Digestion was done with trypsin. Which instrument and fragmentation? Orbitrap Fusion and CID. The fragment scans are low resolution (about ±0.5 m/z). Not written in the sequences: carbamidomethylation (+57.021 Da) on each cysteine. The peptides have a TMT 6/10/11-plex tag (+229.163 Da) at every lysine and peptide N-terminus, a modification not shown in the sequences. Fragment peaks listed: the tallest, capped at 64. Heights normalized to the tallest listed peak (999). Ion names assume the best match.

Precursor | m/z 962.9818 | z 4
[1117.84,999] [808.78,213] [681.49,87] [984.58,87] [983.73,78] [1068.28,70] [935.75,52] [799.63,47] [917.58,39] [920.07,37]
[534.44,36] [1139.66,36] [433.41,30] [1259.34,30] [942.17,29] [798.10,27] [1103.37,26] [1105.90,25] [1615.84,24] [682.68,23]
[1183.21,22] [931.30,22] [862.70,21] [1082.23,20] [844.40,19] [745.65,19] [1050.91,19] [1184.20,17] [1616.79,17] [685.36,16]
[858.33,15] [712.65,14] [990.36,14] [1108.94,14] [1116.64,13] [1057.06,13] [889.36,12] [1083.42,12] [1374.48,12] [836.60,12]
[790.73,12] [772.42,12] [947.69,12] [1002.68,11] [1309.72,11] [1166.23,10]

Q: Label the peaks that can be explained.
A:
433.41  y2
534.44  y3
681.49  y4
682.68  y4 13C
798.10  b10²⁺
808.78  y13²⁺
862.70  b11²⁺
920.07  b12²⁺
942.17  y16²⁺
1068.28  b15²⁺
1103.37  y8
1117.84  b16²⁺
1259.34  b19²⁺
1615.84  y13
1616.79  y13 13C

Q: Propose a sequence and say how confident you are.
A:
1. EAEYEESVAKEDQPAVPGETQGDSYFTGK	confident

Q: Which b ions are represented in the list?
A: b10, b11, b12, b15, b16 and b19.

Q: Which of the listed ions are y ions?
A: y2, y3, y4, y8, y13 and y16.

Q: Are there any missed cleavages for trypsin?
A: Yes, 1; the enzyme did not cut after K10.